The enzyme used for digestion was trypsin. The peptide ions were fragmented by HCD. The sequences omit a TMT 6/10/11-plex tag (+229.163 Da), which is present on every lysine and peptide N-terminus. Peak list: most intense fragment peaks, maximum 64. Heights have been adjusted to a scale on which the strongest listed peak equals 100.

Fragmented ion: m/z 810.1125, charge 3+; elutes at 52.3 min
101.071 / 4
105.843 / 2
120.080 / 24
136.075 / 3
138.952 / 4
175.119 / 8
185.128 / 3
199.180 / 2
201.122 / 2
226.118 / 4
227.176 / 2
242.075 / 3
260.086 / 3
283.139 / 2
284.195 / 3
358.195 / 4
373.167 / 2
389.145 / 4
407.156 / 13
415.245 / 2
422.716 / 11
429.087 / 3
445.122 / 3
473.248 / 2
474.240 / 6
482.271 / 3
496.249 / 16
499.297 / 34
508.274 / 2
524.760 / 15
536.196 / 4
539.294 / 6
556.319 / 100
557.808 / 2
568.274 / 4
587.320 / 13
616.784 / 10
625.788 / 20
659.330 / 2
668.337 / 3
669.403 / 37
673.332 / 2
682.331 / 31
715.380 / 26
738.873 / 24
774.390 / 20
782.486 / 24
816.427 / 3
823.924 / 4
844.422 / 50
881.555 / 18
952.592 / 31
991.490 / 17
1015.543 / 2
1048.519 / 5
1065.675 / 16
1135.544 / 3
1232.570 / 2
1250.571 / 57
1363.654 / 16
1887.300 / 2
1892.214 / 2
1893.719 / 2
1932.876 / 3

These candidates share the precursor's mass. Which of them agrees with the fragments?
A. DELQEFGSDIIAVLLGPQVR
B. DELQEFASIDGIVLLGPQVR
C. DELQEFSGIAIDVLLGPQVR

It's A: DELQEFGSDIIAVLLGPQVR. How many b and y ions does each candidate match? 17 for A, 11 for B and 12 for C.

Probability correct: 90%
Ion assignments: y1 (175.119); y4 (499.297); y5 (556.319); y6 (669.403); y7 (782.486); y8 (881.555); y9 (952.592); y10 (1065.675); b2 (474.240); b3 (587.320); b4 (715.380); b5 (844.422); b6 (991.490); b7 (1048.519); b8 (1135.544); b9 (1250.571); b10 (1363.654); y4-NH3 (482.271); y5-NH3 (539.294); b9-H2O (1232.570); a5 (816.427); internal IA (185.128); internal II-CO (199.180); internal PQ (226.118); internal II (227.176); internal GSD-H2O (242.075); internal GSD (260.086); internal GPQ (283.139); internal IAV (284.195); internal FGSD (407.156); imm. Q (101.071); imm. F (120.080)